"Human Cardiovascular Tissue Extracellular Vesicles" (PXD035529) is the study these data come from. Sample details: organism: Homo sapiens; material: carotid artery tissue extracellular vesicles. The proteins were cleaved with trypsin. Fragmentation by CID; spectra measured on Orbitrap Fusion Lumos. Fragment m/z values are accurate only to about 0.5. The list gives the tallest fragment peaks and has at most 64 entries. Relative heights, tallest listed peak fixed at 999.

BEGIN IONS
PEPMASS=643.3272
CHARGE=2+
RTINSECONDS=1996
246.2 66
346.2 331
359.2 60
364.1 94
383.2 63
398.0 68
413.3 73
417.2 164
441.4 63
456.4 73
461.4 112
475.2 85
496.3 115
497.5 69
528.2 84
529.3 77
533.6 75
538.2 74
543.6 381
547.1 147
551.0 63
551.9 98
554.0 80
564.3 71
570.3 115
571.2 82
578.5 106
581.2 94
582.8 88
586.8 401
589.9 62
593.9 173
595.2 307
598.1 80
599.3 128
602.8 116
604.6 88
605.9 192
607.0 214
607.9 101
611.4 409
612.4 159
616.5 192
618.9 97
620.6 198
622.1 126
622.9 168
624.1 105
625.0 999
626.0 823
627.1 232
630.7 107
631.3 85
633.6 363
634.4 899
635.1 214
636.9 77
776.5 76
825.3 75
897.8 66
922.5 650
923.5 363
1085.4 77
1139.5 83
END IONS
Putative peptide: ISM[Dioxidation]PDVDLHVK - fairly high
PTMs: dioxidation on M3
Theoretical neutral mass: 1284.6384 Da
Precursor error: +1.1 ppm
Share of listed intensity explained: 38%
Bonds covered: 9 of 10
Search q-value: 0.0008
Protein: Neuroblast differentiation-associated protein AHNAK (AHNAK, Q09666)
Location: 697-707
Observed mass: 1284.640 Da
Stretches of unproven order: D5-V6
Assigned peaks: 246.2 -> y2, 346.2 -> b3-H2O, 364.1 -> b3, 383.2 -> y3, 413.3 -> y7++, 496.3 -> y4, 543.6 -> y9++, 570.3 -> b10++, 586.8 -> y10++, 611.4 -> y5, 612.4 -> y5 iso1, 634.4 -> precursor-H2O++, 825.3 -> y7, 922.5 -> y8, 923.5 -> y8 iso1, 1085.4 -> y9, 1139.5 -> b10